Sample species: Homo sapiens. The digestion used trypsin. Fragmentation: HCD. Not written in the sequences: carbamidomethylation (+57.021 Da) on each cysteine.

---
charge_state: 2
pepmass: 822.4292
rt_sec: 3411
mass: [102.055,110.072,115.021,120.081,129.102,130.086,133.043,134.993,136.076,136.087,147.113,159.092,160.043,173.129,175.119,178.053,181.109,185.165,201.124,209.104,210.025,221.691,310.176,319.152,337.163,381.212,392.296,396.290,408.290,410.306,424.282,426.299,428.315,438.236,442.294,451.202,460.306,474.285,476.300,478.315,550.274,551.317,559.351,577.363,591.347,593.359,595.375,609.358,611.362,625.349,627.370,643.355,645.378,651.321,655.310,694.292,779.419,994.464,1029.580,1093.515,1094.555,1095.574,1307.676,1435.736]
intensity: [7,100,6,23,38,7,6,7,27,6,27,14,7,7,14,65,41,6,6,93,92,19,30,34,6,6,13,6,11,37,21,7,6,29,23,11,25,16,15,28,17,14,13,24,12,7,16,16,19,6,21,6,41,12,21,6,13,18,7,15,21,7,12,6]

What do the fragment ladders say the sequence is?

The precursor's neutral mass is 1642.844 Da, given m/z 822.4292 and charge 2+.

y series, C-terminal end first, starting from the mass of water plus a proton (19.018):
y1 147.113: +128.095 = K
y2 310.176: +163.063 = Y
y3 381.212: +71.036 = A
y4 438.236: +57.024 = G
y5 551.317: +113.081 = L/I
y7 779.419: +228.102 = maybe D + L/I, or E + V, or M + P, or N + N; order not shown
y 1094.555: +315.136 = maybe E + W; order not shown
y 1307.676: +213.121 = maybe G + R, or N + V; order not shown
y 1435.736: +128.060 = Q
Step from the final y ion to the whole peptide (MH+): 208.12 = maybe A + H; order not shown

From the N-terminus, the b series, with one proton (1.007) as its origin:
b2 209.104: +208.097 = maybe A + H; order not shown
b3 337.163: +128.059 = Q
b4 451.202: +114.039 = N
b5 550.274: +99.072 = V
b6 651.321: +101.047 = T
b 994.464: +343.143 = a stretch that the mass alone does not identify
b 1093.515: +99.051 = V

The complement of y 779.419 lies 214.12 from b 651.321: maybe L/I + T; order not shown
The complement of y 779.419 lies 129.02 from b 994.464: E

Result: [208.097]QNVT[214.12]EVLGAYK, incomplete where a mass is shown. I and L are not distinguished.

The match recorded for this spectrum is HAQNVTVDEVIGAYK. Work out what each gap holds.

208.097: HA, 208.096 by calculation
214.12: VD, 214.095 by calculation
The whole peptide comes to 1642.831 Da, against 1642.844 measured.

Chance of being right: 90%
Assigned peaks: [(102.055, "immonium E"), (110.072, "immonium H"), (129.102, "y(1)-H2O"), (130.086, "y(1)-NH3"), (136.076, "immonium Y"), (147.113, "y(1)"), (173.129, "int. VT-CO"), (181.109, "a(2)"), (201.124, "int. VT"), (209.104, "b(2)"), (310.176, "y(2)"), (319.152, "b(3)-H2O"), (337.163, "b(3)"), (381.212, "y(3)"), (438.236, "y(4)"), (451.202, "b(4)"), (550.274, "b(5)"), (551.317, "y(5)"), (651.321, "b(6)"), (779.419, "y(7)"), (994.464, "b(9)"), (1093.515, "b(10)"), (1094.555, "y(10)"), (1307.676, "y(12)"), (1435.736, "y(13)")]